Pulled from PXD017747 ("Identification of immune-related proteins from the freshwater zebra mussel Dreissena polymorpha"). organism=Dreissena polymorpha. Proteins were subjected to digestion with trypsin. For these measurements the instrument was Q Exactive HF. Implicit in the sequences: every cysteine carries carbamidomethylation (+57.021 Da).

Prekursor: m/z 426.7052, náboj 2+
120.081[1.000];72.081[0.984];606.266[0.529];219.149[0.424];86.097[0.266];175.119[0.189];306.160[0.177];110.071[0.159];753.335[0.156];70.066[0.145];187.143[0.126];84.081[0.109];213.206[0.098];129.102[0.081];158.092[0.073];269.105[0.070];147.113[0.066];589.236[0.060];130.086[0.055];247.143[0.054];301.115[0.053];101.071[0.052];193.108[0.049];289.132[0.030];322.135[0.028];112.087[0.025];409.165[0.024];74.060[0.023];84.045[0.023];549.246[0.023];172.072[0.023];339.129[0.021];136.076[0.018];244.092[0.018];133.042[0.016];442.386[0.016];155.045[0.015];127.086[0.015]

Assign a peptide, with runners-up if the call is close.
VFGNEMR
Confidence: very high, 99%
Alternatives: none

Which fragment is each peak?
72.081 = immonium V, 84.045 = immonium E-H2O, 112.087 = immonium R-NH3, 120.081 = immonium F, 158.092 = y1-NH3, 172.072 = int(GN), 175.119 = y1, 219.149 = a2, 244.092 = int(NE), 247.143 = b2, 289.132 = y2-NH3, 301.115 = int(GNE), 306.160 = y2, 549.246 = y4, 589.236 = y5-NH3, 606.266 = y5, 753.335 = y6